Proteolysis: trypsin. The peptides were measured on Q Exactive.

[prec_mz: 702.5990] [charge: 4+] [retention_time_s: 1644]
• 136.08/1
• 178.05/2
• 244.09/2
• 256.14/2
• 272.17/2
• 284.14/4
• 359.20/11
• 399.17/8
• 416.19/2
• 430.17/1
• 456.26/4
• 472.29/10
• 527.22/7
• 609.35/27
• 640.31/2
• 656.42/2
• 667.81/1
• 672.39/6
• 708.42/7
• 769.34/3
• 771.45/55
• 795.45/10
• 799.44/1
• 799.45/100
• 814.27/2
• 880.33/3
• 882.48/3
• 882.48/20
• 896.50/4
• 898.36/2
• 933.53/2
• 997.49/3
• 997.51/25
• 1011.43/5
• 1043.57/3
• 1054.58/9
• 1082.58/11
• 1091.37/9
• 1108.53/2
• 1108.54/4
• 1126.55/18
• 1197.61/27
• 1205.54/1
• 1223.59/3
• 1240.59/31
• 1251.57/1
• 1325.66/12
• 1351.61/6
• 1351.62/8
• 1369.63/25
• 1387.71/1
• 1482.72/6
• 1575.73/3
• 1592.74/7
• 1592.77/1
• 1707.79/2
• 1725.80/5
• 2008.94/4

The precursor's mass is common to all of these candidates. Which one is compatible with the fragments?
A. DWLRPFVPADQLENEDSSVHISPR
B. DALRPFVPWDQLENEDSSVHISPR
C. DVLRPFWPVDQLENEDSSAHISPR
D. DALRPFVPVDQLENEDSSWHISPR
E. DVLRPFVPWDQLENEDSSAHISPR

DALRPFVPWDQLENEDSSVHISPR, option B. Matched fragment ions of the b and y series: 16 for A, 20 for B, 5 for C, 8 for D and 5 for E.

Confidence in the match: firm
Annotated peaks: 272.17 y2, 359.20 y3, 472.29 y4, 609.35 y5, 708.42 y6, 795.45 y7, 882.48 y8, 997.51 y9, 1126.55 y10, 1240.59 y11, 1369.63 y12, 1482.72 y13, 1725.80 y15, 2008.94 y17, 456.26 b4, 799.45 b7, 896.50 b8, 1082.58 b9, 1197.61 b10, 1325.66 b11, 1108.54 y10-H2O, 1351.62 y12-H2O, 1592.77 y14-H2O, 1707.79 y15-H2O, 771.45 a7, 1054.58 a9, 244.09 int DQ, 256.14 int PW-CO, 284.14 int PW, 399.17 int PWD, 430.17 int WDQ, 527.22 int PWDQ, 640.31 int PWDQL